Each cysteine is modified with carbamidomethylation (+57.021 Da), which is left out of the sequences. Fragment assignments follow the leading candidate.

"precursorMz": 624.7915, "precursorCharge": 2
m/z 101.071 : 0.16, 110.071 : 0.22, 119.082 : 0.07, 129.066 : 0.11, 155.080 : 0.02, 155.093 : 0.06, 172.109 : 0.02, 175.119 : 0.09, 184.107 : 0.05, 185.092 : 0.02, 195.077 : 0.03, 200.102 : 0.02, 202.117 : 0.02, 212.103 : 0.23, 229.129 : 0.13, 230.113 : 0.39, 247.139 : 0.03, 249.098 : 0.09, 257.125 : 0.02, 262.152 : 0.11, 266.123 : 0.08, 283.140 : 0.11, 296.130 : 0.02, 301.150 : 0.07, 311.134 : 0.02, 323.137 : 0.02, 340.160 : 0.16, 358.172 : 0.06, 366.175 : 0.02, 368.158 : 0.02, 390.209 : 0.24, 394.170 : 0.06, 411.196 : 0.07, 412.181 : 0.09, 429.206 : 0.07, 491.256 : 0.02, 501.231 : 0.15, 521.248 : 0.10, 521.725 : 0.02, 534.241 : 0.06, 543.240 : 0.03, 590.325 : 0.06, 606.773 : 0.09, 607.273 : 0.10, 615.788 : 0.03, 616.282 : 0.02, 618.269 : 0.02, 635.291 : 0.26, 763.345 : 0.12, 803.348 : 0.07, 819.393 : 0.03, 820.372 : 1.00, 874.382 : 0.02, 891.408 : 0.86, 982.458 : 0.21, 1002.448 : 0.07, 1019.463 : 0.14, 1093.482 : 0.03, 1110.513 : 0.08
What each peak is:
a(2)	101.071
b(2)	129.066
internal-QA-CO	172.109
y(1)	175.119
internal-QA	200.102
a(3)	202.117
b(3)-H2O	212.103
b(3)	230.113
internal-QAG	257.125
y(2)	262.152
internal-ATQ-H2O	283.140
internal-ATQ	301.150
b(4)-H2O	340.160
b(4)	358.172
y(4)	390.209
b(5)-H2O	411.196
b(5)-NH3	412.181
b(5)	429.206
y(10)-H2O++	501.231
y(5)	521.248
precursor-H2O++	615.788
precursor-NH3++	616.282
y(6)-NH3	618.269
y(6)	635.291
y(7)	763.345
y(8)-NH3	803.348
y(8)	820.372
y(9)-NH3	874.382
y(9)	891.408
y(10)-NH3	1002.448
y(10)	1019.463
ID: GATQAGQNMGASR
How sure: 0.99
Modifications: none
Chemical formula: C47H81N19O19S
Mass error: +0.6 ppm
Cleavages seen: 10 of 12
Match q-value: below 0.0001
Order taken from the database: G1-A2, G10-A11

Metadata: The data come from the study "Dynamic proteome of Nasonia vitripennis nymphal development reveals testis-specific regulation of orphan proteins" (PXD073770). Derived from Nasonia vitripennis. Protein digestion was performed with trypsin. The instrument was Q Exactive HF.